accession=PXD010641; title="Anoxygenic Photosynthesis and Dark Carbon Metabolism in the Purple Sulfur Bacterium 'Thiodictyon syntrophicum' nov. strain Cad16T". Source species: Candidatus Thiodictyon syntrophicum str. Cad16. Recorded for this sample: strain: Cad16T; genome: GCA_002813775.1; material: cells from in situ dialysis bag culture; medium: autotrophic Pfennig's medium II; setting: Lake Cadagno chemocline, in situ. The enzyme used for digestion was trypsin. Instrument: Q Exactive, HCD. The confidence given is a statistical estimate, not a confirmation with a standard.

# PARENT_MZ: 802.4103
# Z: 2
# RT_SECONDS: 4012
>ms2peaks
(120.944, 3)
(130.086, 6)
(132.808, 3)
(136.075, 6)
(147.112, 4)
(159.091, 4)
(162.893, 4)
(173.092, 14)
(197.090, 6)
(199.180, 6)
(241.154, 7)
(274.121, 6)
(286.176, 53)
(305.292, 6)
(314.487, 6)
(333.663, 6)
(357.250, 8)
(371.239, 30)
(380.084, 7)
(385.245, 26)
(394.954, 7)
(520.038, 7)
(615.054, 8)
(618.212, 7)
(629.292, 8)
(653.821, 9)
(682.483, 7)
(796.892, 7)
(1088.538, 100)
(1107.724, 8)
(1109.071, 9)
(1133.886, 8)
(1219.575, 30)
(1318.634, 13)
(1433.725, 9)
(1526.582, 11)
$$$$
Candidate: TALVMPVYNEDPVR [highly likely]
Mods: none | Molecular formula: C71H114N18O22S | Calculated monoisotopic mass: 1602.8076 Da | Precursor mass error: -1.0 ppm | Cleavages seen: 5 of 13 | Protein match: Glucans biosynthesis glucosyltransferase H (THSYN_12905, A0A2K8U845) | Location: 103-116 | Species: Candidatus Thiodictyon | Measured neutral mass: 1602.806 Da | Stretches of unproven order: T1-A2, P6-D11, P12-R14
Marked peaks:
ion	m/z
Y immonium	136.08
b2	173.09
b3	286.18
a4	357.25
y3	371.24
b4	385.25
y9	1088.54
y10	1219.58
y11	1318.63